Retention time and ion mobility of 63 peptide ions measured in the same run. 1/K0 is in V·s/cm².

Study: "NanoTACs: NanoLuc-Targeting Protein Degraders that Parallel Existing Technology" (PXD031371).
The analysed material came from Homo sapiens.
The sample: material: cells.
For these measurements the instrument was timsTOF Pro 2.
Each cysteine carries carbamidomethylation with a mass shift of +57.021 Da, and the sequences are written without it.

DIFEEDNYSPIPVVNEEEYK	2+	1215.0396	99.6	1.230
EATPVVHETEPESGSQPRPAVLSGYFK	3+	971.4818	74.2	1.010
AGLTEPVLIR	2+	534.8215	70.0	0.852
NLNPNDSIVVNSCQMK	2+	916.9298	65.0	1.076
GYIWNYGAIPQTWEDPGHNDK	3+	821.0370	94.1	0.892
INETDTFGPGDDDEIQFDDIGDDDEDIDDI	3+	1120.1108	109.8	1.016
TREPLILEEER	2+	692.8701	52.7	0.956
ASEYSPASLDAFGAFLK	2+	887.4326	103.8	1.101
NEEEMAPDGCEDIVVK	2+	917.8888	64.9	1.072
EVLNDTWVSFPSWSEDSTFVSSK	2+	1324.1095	107.8	1.308
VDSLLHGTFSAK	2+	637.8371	57.1	0.947
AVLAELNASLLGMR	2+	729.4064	99.3	0.994
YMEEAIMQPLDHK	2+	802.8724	70.0	1.069
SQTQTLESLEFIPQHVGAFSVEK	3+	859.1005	98.6	0.965
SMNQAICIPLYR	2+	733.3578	85.0	0.978
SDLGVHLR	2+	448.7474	41.8	0.799
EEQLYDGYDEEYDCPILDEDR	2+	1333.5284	92.8	1.262
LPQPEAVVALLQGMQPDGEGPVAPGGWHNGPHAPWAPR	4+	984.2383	107.9	1.053
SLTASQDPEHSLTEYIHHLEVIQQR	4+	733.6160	94.2	0.951
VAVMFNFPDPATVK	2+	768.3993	96.5	1.017
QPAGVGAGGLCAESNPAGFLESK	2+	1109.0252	86.4	1.214
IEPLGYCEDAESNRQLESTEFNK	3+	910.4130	74.1	0.981
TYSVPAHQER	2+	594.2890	14.5	0.892
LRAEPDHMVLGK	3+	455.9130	43.4	0.791
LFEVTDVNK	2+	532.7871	53.5	0.850
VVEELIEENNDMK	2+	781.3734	67.3	1.015
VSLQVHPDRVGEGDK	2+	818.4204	43.2	1.058
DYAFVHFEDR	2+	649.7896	72.9	0.937
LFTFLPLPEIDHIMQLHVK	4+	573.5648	111.0	0.856
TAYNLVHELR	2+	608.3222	55.1	0.936
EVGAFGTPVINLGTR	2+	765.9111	89.4	0.997
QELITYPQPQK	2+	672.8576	59.3	0.939
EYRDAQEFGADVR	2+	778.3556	49.2	0.988
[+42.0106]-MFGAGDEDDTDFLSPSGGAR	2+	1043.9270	103.1	1.195
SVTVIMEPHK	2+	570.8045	44.0	0.906
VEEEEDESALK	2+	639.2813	39.6	0.891
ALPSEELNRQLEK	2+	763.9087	54.2	1.025
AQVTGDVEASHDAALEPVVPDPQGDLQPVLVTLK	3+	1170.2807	100.5	1.233
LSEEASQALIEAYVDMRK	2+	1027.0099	93.9	1.276
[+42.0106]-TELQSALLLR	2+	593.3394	100.1	0.939
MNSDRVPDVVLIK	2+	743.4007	68.5	1.032
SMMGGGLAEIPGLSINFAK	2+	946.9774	105.6	1.147
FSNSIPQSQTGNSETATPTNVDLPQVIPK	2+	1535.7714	90.1	1.419
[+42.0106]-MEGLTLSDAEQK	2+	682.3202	85.9	0.991
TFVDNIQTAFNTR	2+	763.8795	89.2	1.010
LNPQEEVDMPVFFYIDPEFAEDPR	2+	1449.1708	114.3	1.350
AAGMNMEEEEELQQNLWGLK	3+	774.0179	99.7	0.958
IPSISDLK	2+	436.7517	63.5	0.752
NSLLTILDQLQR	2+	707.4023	105.0	0.983
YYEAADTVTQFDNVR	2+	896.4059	76.9	1.065
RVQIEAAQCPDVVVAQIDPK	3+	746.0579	78.1	0.986
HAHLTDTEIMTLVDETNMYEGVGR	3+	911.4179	95.7	1.000
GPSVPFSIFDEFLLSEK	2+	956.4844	115.1	1.143
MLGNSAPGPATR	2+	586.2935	40.6	0.880
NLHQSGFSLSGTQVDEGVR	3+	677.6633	64.3	0.864
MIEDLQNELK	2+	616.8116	69.3	0.914
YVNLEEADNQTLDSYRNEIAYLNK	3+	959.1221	96.2	1.006
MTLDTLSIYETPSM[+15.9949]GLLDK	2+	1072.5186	99.9	1.195
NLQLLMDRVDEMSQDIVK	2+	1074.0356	104.9	1.222
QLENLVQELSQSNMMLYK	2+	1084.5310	107.1	1.181
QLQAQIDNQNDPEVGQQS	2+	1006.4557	60.8	1.133
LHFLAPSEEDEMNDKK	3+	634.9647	55.6	0.880
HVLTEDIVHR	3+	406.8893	42.1	0.716